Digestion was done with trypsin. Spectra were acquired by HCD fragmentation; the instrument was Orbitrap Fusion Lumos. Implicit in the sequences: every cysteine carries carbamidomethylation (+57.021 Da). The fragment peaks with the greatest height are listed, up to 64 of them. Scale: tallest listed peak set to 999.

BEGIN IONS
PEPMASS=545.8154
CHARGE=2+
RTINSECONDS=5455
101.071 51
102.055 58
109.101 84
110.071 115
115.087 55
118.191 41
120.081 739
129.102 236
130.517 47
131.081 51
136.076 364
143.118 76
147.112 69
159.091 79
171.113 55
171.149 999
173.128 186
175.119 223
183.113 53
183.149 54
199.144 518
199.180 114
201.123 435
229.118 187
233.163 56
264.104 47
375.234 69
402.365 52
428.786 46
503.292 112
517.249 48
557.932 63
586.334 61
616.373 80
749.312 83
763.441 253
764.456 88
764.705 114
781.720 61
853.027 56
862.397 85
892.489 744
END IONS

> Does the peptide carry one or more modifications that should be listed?
None.

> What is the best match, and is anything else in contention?
VVEFLQSLR
Confidence: secure, 99%

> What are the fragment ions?
175.119: y1
375.234: y3
503.292: y4
616.373: y5
763.441: y6
892.489: y7
199.144: b2
171.149: a2
173.128: internal SL-CO
183.113: internal SL-H2O
201.123: internal SL
229.118: internal VE
101.071: immonium Q
102.055: immonium E
120.081: immonium F

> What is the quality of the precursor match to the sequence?
Calculation gives m/z 545.8164, hence an error of -1.8 ppm.